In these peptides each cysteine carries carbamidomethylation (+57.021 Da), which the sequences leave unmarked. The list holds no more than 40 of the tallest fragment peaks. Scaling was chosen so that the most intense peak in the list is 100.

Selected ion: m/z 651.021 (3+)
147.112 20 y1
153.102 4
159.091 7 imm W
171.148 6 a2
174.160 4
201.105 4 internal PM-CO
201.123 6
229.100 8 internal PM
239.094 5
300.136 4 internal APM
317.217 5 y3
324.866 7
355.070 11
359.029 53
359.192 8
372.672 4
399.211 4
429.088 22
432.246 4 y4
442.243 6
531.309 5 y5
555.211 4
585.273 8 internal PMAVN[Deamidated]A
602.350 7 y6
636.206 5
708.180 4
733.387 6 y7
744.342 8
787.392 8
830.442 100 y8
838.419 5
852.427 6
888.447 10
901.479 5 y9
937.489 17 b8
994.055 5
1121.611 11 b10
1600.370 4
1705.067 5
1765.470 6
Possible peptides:
- VVSQHSWLLAPMAVN[Deamidated]AVK (0.98)
PTMs: deamidation on N15
Theoretical neutral mass: 1950.0397 Da
Intensity explained: 51%
Bond coverage: 9 of 17
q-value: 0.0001
Protein's organism: Caenorhabditis elegans
Neutral mass: 1950.041 Da

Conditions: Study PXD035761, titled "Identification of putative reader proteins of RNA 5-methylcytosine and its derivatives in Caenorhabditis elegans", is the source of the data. Material from Caenorhabditis elegans was analysed. Conditions of this sample: material: whole worm lysate, RNA bait pulldown; time: gravid adult; medium: NGM plates with E. coli HB101. The proteins underwent trypsin digestion. Spectra from Q Exactive. Fragments with a clear isotope pattern were recalculated as singly charged ions.